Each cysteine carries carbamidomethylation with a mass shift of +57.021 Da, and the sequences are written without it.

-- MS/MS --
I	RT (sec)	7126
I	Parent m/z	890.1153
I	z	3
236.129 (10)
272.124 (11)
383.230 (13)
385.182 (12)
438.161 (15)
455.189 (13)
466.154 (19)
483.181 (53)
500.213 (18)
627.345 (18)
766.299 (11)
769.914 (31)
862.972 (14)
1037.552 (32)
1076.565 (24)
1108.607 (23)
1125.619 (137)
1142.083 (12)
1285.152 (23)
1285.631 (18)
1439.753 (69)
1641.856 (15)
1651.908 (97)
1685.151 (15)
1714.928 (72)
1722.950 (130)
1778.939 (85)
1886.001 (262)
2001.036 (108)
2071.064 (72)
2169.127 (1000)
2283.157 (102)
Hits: {"VGDNNPADYALVWQPPVEMLAGRR": "confident"}
Mods: none
Calculated mass: 2667.3228 Da
Precursor error: +0.5 ppm
Matched intensity: 84%
Measured neutral mass: 2667.324 Da
Residues the ladder does not order: G2-D3, P6-A7, P15-R24
Fragment matches: [(272.124, "b3"), (483.181, "b5-NH3"), (500.213, "b5"), (627.345, "y11++"), (766.299, "b8-NH3"), (769.914, "y13++"), (1076.565, "y19-NH3++"), (1108.607, "y10-NH3"), (1125.619, "y10"), (1142.083, "y20++"), (1285.152, "y23++"), (1439.753, "y12"), (1651.908, "y14"), (1722.950, "y15"), (1886.001, "y16"), (2001.036, "y17"), (2169.127, "y19"), (2283.157, "y20")]

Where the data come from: Source species: Salmonella enterica subsp. enterica serovar Typhimurium str. 14028S. Sample conditions: strain: 14028s (NCTC 12023); genotype: wild type; material: whole cell lysate; treatment: growth temperature 20 °C; medium: LB medium. The protease here was trypsin. Instrument for these spectra: Q Exactive.